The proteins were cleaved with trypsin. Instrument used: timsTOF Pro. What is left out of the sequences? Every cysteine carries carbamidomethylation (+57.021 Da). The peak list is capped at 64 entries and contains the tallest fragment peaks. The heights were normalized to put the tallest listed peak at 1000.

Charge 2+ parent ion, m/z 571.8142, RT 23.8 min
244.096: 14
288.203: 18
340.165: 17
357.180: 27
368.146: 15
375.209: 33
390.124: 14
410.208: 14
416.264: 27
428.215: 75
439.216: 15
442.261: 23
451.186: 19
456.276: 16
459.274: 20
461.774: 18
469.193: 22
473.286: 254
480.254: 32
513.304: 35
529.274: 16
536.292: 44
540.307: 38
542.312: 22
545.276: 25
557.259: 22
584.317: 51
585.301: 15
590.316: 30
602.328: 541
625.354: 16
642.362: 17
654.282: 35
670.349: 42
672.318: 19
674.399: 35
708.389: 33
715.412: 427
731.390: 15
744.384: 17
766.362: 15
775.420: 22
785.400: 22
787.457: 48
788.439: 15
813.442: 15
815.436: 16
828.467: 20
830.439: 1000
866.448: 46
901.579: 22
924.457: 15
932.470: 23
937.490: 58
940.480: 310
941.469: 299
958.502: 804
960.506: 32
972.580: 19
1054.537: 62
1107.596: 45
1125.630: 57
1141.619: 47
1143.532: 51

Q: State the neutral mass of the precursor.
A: The expression (m/z − 1.00728) × 2 evaluates to 1141.614 Da.

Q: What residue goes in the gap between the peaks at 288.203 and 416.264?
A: The difference is 128.061, which corresponds to glutamine (Q), residue mass 128.059.

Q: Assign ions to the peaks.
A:
288.203  y2 +LR
416.264  y3 +Q
473.286  y4 +G
602.328  y5 +E
715.412  y6 +L
830.439  y7 +D
958.502  y8 +Q
536.292  y9++ +L
428.215  b4
670.349  b6 +LE
584.317  y5-H2O
585.301  y5-NH3
940.480  y8-H2O
941.469  y8-NH3
410.208  b4-H2O
244.096  internal QD
357.180  internal LQD

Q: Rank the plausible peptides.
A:
- ALQDLEGQLR, secure, 99%

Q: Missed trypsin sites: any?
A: Zero.

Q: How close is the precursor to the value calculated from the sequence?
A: m/z (calc) = 571.8118; error = +4.1 ppm.